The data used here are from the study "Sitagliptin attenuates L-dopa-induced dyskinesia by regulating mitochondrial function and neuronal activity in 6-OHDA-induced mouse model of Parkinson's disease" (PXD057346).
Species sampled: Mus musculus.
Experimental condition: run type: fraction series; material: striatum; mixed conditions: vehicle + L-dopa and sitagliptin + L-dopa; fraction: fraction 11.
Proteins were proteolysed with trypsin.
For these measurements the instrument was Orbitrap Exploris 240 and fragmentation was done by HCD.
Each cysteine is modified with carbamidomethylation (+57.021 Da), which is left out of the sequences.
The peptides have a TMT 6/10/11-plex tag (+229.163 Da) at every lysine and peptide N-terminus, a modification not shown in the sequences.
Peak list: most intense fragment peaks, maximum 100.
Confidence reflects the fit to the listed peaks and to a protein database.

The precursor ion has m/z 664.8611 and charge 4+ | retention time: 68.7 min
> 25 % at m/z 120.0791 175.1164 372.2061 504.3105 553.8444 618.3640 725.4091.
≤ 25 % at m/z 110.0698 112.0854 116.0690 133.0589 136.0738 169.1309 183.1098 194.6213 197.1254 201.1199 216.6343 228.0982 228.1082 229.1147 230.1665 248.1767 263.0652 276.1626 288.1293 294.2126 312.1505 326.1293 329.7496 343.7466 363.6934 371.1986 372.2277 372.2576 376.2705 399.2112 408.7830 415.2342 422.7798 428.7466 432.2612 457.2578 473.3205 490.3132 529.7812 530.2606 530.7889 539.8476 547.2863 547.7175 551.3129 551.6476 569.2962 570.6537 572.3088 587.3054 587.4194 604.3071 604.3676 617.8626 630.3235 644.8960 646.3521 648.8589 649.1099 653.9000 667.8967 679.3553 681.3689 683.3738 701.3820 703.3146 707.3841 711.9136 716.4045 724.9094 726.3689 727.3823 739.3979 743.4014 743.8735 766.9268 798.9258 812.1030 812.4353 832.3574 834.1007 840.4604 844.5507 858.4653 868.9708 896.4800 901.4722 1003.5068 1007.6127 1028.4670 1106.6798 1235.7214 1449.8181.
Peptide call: KVGTYVEVDM(ox)FGLPVDTRR
Reliability: 99%
Not ruled out: none close
Modified residues: oxidation on M10 | Backbone bonds with an ion: 17 of 18 | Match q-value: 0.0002 | Precursor neutral mass: 2655.415 Da | Order not fixed by the main ion series: T17-R18
Assignments: [(112.0854, "imm. R-NH3"), (120.0791, "imm. F"), (136.0738, "imm. Y"), (169.1309, "int(PV-CO)"), (175.1164, "y1"), (197.1254, "int(PV)"), (201.1199, "int(VE-CO)"), (216.6343, "y3(2+)"), (229.1147, "int(VE)"), (230.1665, "whole tag"), (263.0652, "int(DM(ox))"), (294.2126, "b1(2+)"), (312.1505, "int(PVD)"), (343.7466, "b2(2+)"), (363.6934, "y6-NH3(2+)"), (372.2061, "y6(2+)"), (372.2576, "b3(2+)"), (415.2342, "y3-NH3"), (422.7798, "b4(2+)"), (428.7466, "y7(2+)"), (432.2612, "y3"), (457.2578, "y8(2+)"), (504.3105, "b5(2+)"), (530.2606, "y4-NH3"), (530.7889, "y9(2+)"), (547.2863, "y4"), (553.8444, "b6(2+)"), (569.2962, "int(PVDTR)"), (572.3088, "y10-CH4SO(2+)"), (587.4194, "b1"), (604.3071, "y10(2+)"), (618.3640, "b7(2+)"), (646.3521, "y5"), (648.8589, "p-CH4SO(4+)"), (649.1099, "p-CH4SO(4+) 13C"), (667.8967, "b8(2+)"), (716.4045, "b9-H2O(2+)"), (725.4091, "b9(2+)"), (743.4014, "y6"), (798.9258, "b10(2+)"), (844.5507, "b4"), (896.4800, "y8-NH3"), (1007.6127, "b5"), (1106.6798, "b6"), (1235.7214, "b7"), (1449.8181, "b9")]